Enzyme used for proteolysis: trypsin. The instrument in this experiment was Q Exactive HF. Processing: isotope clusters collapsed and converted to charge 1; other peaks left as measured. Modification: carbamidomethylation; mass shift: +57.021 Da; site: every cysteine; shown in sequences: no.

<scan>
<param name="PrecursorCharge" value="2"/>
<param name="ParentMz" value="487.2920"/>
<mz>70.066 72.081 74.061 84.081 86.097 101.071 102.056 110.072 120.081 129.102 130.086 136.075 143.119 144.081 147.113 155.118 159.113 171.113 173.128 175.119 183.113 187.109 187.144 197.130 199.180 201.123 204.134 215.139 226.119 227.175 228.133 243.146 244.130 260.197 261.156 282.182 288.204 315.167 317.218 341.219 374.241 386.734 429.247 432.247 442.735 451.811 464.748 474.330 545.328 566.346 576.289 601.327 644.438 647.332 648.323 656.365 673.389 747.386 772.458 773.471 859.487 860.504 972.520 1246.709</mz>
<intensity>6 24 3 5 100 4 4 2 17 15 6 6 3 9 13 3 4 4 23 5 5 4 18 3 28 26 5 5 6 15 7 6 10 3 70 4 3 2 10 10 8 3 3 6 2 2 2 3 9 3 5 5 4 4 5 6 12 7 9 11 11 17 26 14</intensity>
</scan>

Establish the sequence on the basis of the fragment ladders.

Precursor at m/z 487.2920 and 2+, hence neutral mass 972.569 Da.

Starting from water plus a proton (19.018), the y series reads from the C-terminus:
y1 147.113: +128.095 = K
y2 260.197: +113.084 = L/I
y4 474.330: +214.133 = a mass that would fit L/I + T
y6 644.438: +170.108 = a mass that would fit A + V, or G + L/I
y7 773.471: +129.033 = E
y8 860.504: +87.033 = S
Beyond the last y ion, up to the whole peptide (MH+): 113.07 = L/I

b-ion ladder, read starting at the N-terminus, from a single proton (1.007):
b2 201.123: +200.116 = a mass that would fit L/I + S, or T + V
b? 601.327: +400.204 = unidentified residues
Gap from the last b ion to MH+ - H2O: 354.24 = unidentified residues

Between the cleavages of b 601.327 and y 474.330, by the precursor mass: 101.07 = T
Between the cleavages of b 601.327 and y 260.197, by the precursor mass: 113.06 = L/I

Combined: LSE<170.108>TLLK. These steps give only the mass of each gap. L = Leu or Ile.

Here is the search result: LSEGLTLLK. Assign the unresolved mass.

GL accounts for the 170.108 gap (calc. 170.106).
Total: 972.586 Da calculated, 972.569 Da from the precursor.

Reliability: fairly high
Interpreted peaks: y1 (147.113), y2 (260.197), y4 (474.330), y6 (644.438), y7 (773.471), y8 (860.504), b2 (201.123), b6 (601.327), y1-H2O (129.102), y1-NH3 (130.086), b2-H2O (183.113), a2 (173.128), immonium T (74.061), immonium K-NH3 (84.081), immonium L/I (86.097), immonium E (102.056)
Further peaks fit a co-eluting peptide: LSVQIDLGK [z=2] - y2 (204.134), y3 (317.218), y4 (432.247), y5 (545.328), b6 (656.365), y6 (673.389), y7 (772.458), y8 (859.487)